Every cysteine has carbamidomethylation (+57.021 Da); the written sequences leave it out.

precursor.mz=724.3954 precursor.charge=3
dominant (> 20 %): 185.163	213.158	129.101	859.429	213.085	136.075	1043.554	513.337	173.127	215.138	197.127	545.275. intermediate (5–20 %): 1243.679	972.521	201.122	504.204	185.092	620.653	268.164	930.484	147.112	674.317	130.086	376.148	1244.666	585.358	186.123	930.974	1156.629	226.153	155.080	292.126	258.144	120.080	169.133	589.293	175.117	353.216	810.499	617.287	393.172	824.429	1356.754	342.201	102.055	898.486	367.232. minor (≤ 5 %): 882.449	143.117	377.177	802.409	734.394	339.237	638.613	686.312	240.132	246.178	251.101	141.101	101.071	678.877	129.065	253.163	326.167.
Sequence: VIVPDYQLSLAIGKEGQNAR [almost certain]
Elemental formula: C96H159N27O30; Monoisotopic mass: 2170.1746 Da; Bond coverage: 13 of 19; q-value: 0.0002; Species: Streptomyces coelicolor; Order not shown by the fragments: V1-I2, P4-D5, Y6-Q7, G16-A19
Assigned peaks: 101.071 -> immonium Q, 102.055 -> immonium E, 136.075 -> immonium Y, 169.133 -> internal VP-CO, 173.127 -> internal LS-CO, 175.117 -> y1, 185.092 -> internal PD-CO, 185.163 -> a2, 186.123 -> internal GK, 197.127 -> internal VP, 201.122 -> internal LS, 213.085 -> internal PD, 213.158 -> b2, 240.132 -> internal KE-H2O, 258.144 -> internal KE, 292.126 -> internal YQ, 376.148 -> internal PDY, 504.204 -> internal PDYQ, 545.275 -> y5, 617.287 -> internal PDYQL, 620.653 -> y17+++, 674.317 -> y6, 678.877 -> y13++, 734.394 -> y14-NH3++, 802.409 -> y7, 824.429 -> y15++, 859.429 -> y8, 930.484 -> y17++, 972.521 -> y9, 1043.554 -> y10, 1156.629 -> y11, 1243.679 -> y12, 1356.754 -> y13

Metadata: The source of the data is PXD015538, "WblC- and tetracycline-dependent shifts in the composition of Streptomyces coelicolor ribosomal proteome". Source organism: Streptomyces coelicolor A3(2). Recorded for this sample: strain: A3(2); material: 70S ribosome fraction; genotype: wild type; treatment: untreated. The sample was digested using trypsin. Instrument: Q Exactive; fragmentation: HCD.